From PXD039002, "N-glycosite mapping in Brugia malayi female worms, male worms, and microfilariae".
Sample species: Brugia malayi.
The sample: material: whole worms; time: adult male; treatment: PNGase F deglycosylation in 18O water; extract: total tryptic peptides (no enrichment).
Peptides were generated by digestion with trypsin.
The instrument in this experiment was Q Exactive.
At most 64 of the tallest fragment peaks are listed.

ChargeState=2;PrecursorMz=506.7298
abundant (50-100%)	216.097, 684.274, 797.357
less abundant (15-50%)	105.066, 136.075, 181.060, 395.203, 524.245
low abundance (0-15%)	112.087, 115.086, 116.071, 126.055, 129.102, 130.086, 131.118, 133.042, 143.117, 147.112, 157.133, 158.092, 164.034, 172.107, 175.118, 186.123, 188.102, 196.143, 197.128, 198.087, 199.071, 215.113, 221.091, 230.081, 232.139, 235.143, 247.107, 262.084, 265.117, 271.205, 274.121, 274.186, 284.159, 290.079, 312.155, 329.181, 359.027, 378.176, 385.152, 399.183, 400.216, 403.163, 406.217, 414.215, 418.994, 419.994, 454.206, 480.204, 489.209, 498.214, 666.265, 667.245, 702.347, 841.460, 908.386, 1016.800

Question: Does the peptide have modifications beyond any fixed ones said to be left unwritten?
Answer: Yes, report carbamidomethylation on C4.

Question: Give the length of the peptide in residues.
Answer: Length: 8 residues.

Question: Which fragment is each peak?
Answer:
y1 +R: 175.12
y2 +G: 232.14
y3 +Y: 395.20
y4 +E: 524.25
y5 +C[+57.0215]: 684.27
y6 +L: 797.36
y6 2+: 399.18
b2 +SQ: 216.10
b3 +L: 329.18
b4 +C[+57.0215]: 489.21
y1-NH3: 158.09
y2-NH3: 215.11
y3-NH3: 378.18
y5-H2O: 666.27
y5-NH3: 667.25
y7-NH3: 908.39
y7-H2O 2+: 454.21
b2-H2O: 198.09
b2-NH3: 199.07
b3-NH3: 312.16
a2: 188.10
parent-NH3 2+: 498.21
int(YG): 221.09
int(C[+57.0215]E-CO): 262.08
int(LC[+57.0215]): 274.12
int(C[+57.0215]E): 290.08
int(LC[+57.0215]E-H2O): 385.15
int(LC[+57.0215]E): 403.16
imm(R-NH3): 112.09
imm(C(cam)): 133.04
imm(Y): 136.08

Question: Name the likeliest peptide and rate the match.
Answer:
- SQLC[+57.0215]EYGR: 99%

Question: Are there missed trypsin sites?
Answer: No missed sites.

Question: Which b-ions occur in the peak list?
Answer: b2, b3 and b4.